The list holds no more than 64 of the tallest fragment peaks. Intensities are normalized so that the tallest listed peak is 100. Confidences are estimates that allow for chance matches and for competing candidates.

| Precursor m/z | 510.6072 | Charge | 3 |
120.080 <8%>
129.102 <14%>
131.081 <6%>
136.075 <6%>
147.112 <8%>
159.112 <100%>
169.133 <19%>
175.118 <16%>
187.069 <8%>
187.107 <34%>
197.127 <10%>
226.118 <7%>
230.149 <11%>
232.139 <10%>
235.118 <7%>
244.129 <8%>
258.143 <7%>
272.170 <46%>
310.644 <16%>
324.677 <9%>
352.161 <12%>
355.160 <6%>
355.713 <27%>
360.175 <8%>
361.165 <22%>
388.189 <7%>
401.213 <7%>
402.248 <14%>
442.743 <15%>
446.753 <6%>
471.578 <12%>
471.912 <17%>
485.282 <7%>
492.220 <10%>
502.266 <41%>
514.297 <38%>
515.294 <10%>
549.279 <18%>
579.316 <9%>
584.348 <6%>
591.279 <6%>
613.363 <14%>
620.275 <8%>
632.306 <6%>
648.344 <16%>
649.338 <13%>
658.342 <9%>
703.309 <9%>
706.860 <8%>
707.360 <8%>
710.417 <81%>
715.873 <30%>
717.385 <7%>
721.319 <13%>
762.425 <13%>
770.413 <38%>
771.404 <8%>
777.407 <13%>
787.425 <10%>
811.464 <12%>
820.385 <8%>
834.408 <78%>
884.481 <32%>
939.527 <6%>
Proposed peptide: VPQEHQTPVLEPR, probability 99%
Calculated monoisotopic mass: 1528.7998 Da; Explained intensity: 36%; Neutral mass: 1528.800 Da; Order not shown by the fragments: Q3-H5
Matched peaks: 169.133: a2+ | 175.118: y1+ | 197.127: b2+ | 272.170: y2+ | 355.160: PQE internal | 355.713: y6++ | 360.175: b6++ | 401.213: y3+ | 492.220: PQEH internal | 514.297: y4+ | 591.279: b5+ | 613.363: y5+ | 620.275: PQEHQ internal | 658.342: y11-H2O++ | 706.860: y12-H2O++ | 707.360: y12-NH3++ | 710.417: y6+ | 715.873: y12++ | 721.319: PQEHQT internal | 811.464: y7+ | 820.385: b7+ | 939.527: y8+

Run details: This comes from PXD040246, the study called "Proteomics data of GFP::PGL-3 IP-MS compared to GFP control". Organism of origin: Caenorhabditis elegans. Sample details: material: embryos; treatment: heat stress (26 °C); extract: GFP-Trap immunoprecipitation. Protease for the digest: trypsin. Which instrument and fragmentation? Orbitrap Exploris 480 and HCD.